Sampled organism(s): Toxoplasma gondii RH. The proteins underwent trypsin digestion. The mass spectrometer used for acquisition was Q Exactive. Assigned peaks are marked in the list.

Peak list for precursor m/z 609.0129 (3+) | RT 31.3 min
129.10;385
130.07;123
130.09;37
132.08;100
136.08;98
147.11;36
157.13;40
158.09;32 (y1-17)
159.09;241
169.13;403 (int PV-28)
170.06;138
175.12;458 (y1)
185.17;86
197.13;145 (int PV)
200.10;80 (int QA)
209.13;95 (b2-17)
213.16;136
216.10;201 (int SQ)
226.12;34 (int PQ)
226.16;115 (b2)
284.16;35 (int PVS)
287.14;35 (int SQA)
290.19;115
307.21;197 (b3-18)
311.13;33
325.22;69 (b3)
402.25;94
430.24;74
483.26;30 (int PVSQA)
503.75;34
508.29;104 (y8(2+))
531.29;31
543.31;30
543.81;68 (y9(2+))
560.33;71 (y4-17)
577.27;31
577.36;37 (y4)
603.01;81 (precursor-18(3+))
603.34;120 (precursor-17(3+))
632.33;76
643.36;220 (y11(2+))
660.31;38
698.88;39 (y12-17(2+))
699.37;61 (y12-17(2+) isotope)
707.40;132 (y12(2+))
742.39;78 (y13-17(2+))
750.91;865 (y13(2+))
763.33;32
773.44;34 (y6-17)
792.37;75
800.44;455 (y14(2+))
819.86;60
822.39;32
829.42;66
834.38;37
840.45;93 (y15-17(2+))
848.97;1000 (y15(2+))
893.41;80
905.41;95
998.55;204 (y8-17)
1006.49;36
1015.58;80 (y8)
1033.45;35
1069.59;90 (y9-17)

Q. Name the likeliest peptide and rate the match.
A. KPVSQAQAPQNVFVRR
P(correct): 0.99

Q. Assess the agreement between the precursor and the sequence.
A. Calculated m/z: 609.0112; error: +2.7 ppm.

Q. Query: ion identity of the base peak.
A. m/z: 848.97 | Ion: y15(2+) | Description: the last 15 residues (PVSQAQAPQNVFVRR), charge 2+

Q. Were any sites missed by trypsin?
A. Missed after R15; count 1.